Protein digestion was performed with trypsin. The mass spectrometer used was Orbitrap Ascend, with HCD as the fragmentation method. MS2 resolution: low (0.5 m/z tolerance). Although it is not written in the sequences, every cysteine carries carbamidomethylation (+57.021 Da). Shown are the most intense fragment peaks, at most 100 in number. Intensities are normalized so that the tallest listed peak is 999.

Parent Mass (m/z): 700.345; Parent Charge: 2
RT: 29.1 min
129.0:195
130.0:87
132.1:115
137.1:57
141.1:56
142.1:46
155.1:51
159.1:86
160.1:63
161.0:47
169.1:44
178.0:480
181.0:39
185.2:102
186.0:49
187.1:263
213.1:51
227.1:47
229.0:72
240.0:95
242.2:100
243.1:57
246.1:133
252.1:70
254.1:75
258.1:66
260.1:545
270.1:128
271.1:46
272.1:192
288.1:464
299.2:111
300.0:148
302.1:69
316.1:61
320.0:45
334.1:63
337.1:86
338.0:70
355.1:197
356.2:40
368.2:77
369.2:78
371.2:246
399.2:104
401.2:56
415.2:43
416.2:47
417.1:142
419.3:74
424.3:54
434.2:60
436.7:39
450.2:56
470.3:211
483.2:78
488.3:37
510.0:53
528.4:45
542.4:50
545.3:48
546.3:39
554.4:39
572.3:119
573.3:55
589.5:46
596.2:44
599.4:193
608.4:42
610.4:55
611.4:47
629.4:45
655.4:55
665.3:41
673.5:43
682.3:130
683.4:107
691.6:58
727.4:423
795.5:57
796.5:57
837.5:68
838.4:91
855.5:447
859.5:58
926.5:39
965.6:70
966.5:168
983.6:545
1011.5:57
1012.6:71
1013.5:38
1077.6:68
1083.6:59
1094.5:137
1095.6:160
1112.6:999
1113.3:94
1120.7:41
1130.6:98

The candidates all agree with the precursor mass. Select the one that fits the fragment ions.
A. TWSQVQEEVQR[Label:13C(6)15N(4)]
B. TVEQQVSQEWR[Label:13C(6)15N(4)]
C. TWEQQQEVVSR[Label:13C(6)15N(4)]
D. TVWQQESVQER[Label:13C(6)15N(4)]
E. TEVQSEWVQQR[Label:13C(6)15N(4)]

Option C. Matched fragment ions of the b and y series: 5 for A, 2 for B, 14 for C, 3 for D and 3 for E.

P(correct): 99%
Fragment assignments:
imm W: 159.1
y1: 185.2
y2-H2O: 254.1
a2: 260.1
b2-H2O: 270.1
y2: 272.1
b2: 288.1
y3: 371.2
b3-H2O: 399.2
b3: 417.1
y4: 470.3
b4: 545.3
y5: 599.4
y6: 727.4
y7-H2O: 837.5
y7-NH3: 838.4
y7: 855.5
y8-NH3: 966.5
y8: 983.6
b8-H2O: 1011.5
y9-H2O: 1094.5
y9-NH3: 1095.6
y9: 1112.6